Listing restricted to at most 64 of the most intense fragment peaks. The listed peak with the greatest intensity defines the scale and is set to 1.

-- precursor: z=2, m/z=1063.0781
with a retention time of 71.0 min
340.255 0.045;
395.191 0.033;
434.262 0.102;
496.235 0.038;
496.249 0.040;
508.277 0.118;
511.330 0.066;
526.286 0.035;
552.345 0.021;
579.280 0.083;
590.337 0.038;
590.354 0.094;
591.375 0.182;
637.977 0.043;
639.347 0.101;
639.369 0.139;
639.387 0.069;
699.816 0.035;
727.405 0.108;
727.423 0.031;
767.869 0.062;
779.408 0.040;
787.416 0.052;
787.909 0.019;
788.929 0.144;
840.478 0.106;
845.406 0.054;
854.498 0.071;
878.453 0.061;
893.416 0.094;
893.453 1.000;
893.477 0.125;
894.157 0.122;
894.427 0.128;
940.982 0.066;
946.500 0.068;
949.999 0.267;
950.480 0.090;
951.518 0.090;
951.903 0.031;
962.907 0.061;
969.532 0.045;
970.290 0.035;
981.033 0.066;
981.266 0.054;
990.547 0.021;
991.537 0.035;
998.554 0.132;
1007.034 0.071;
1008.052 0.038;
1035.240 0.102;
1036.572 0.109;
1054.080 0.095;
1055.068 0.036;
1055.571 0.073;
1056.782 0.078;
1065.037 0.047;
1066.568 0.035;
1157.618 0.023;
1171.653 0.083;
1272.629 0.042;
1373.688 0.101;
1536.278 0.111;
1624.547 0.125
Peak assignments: y(4) 434.262; y(6) 590.354; y(7) 727.405; y(8) 840.478; y(9) 969.532; y(12) 1373.688; y(14)(2+) 787.416; y(16)(2+) 893.453; y(17)(2+) 949.999; b(3) 340.255; b(5) 552.345; b(6) 639.369; b(17)(2+) 946.500; y(9)-H2O 951.518; y(17)-H2O(2+) 940.982; b(14)-H2O(2+) 787.909; b(18)-H2O(2+) 981.033; p-H2O(2+) 1054.080
Call: LLLPDSLTTW(+15.99)EIHGVSLSK - 0.70
Measured neutral mass: 2124.142 Da

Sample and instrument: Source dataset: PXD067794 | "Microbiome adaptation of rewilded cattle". The origin of the sample is Bos taurus. Recorded for this sample: material: feces; setting: rewilded free-ranging herd, forest and coastal foraging; extract: microbial cell protein, in-gel tryptic digest. Proteolysis was carried out with trypsin. Analysis was carried out on timsTOF Pro.